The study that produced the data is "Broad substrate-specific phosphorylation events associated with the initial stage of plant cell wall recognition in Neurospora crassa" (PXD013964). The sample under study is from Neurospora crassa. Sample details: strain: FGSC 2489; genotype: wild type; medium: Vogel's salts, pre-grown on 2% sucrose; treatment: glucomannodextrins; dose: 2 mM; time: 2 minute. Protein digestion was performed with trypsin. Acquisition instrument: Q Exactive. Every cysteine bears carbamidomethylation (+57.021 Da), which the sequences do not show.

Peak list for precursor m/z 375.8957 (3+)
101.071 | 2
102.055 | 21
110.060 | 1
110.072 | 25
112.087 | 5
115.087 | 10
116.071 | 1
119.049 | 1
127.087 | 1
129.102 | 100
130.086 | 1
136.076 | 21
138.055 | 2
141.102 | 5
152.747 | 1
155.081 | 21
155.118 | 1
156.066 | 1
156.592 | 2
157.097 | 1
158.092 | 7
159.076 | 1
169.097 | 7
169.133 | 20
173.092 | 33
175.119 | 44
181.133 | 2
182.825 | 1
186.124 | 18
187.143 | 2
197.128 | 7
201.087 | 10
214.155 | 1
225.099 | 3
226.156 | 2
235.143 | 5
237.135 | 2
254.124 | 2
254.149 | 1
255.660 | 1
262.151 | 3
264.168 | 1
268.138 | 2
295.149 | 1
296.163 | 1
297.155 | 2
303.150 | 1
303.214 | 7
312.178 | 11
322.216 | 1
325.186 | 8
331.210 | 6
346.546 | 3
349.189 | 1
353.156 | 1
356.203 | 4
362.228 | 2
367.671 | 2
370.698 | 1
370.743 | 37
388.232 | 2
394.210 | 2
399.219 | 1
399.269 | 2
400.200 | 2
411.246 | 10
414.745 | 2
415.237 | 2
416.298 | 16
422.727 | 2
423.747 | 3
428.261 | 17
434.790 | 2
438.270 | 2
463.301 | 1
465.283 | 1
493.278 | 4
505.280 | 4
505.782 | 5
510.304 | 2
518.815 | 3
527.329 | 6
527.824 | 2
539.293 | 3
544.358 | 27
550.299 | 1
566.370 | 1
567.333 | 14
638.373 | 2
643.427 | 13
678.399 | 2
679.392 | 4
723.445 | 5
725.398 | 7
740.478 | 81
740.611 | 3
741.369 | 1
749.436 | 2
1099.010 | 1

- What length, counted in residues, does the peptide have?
  10 residues long.

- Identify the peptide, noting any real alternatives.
  AEGKPVQLKR (prob. 99%)

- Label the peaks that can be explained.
  imm(Q) 101.071; imm(E) 102.055; imm(R-NH3) 112.087; y1-NH3 158.092; internal PV-CO 169.133; a2 173.092; y1 175.119; internal GK 186.124; internal PV 197.128; b2 201.087; internal KP 226.156; y4-NH3 2+ 264.168; y2 303.214; y5 2+ 322.216; internal PVQ 325.186; y6-NH3 2+ 362.228; y6 2+ 370.743; y3-NH3 399.269; y3 416.298; y7 2+ 434.790; internal PVQL 438.270; y8 2+ 463.301; y9-H2O 2+ 518.815; y4-NH3 527.329; y9 2+ 527.824; y4 544.358; internal PVQLK 566.370; y5 643.427; y6-NH3 723.445; y6 740.478

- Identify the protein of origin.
  Ribosomal protein Srp1 (NCU01948, Q7SDY8), residues 121 to 130.

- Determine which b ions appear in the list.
  b2.

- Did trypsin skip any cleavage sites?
  Total missed: 1 (after K9).

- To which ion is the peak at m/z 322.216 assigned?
  The peak at m/z 322.216 is assigned to y5 2+, which represents the last 5 residues (VQLKR), charge 2+.